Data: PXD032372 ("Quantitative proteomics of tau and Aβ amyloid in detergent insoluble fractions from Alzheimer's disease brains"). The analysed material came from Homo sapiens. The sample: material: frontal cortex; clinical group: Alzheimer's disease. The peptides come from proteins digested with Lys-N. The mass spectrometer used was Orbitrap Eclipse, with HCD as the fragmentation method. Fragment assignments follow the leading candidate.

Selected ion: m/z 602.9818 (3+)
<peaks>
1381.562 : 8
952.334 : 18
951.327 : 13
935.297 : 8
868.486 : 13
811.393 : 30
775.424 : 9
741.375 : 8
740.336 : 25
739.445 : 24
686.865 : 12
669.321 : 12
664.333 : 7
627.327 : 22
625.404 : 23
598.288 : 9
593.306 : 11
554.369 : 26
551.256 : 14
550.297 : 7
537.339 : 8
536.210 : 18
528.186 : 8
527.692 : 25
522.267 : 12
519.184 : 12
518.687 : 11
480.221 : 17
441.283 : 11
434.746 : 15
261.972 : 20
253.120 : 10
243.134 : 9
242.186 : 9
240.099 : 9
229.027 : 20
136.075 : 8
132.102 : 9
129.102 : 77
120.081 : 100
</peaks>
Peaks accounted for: 598.288 is y5, 669.321 is y6 +A, 811.393 is y8 +AA, 242.186 is b2 +KL, 441.283 is b4 +QA, 554.369 is b5 +L, 625.404 is b6 +A, 739.445 is b7 +N, 868.486 is b8 +E, 434.746 is b8^2, 243.134 is y2-18, 537.339 is b5-17
Peptide call: KLQALANEQAAAAHELE (confidence 99%)
PTMs: none; Theoretical neutral mass: 1805.9272 Da; Precursor mass error: -2.0 ppm; Explained intensity: 27%; From protein: Kinectin (KTN1, Q86UP2); Protein's organism: Homo sapiens; Precursor neutral mass: 1805.924 Da; Order not shown by the fragments: K1-L2, Q3-A4, A13-E17